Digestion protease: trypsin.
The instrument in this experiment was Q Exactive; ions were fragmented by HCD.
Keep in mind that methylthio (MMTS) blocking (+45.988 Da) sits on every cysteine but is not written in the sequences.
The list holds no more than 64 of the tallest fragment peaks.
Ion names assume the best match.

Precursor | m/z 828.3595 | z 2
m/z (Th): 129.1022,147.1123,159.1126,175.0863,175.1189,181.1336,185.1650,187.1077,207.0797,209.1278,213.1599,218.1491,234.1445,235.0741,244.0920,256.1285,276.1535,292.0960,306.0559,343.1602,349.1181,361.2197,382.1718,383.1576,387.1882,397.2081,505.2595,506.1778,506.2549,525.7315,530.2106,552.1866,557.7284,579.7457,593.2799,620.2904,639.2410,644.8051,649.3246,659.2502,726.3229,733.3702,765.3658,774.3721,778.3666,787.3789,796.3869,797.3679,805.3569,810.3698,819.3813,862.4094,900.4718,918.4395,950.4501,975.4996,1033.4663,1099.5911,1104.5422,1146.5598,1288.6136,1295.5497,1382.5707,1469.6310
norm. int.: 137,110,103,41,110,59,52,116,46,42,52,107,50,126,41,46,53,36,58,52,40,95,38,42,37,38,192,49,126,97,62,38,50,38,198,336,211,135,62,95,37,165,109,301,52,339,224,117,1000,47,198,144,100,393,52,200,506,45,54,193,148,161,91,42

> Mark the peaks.
147.1123 is y1 +K, 276.1535 is y2 +E, 506.2549 is y4 +TE, 593.2799 is y5 +S, 805.3569 is y7 +PD, 918.4395 is y8 +L, 1033.4663 is y9 +D, 1146.5598 is y10 +L, 1295.5497 is y11 +C, 1382.5707 is y12 +S, 1469.6310 is y13 +S, 187.1077 is b2 +VS, 129.1022 is y1-H2O, 387.1882 is y3-H2O, 256.1285 is b3-H2O, 343.1602 is b4-H2O, 159.1126 is a2, 530.2106 is int PDSTE, 659.2502 is int PDSTEE

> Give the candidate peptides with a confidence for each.
VSSSCLDLPDSTEEK
Confidence: 99%

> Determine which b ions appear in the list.
b2.

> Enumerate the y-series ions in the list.
y1, y2, y4, y5, y7, y8, y9, y10, y11, y12 and y13.

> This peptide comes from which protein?
Regulation of nuclear pre-mRNA domain-containing protein 2 (RPRD2, Q5VT52), residues 1067 to 1081.

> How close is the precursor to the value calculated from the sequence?
Taking 828.3606 as the calculated m/z, the error equals -1.3 ppm.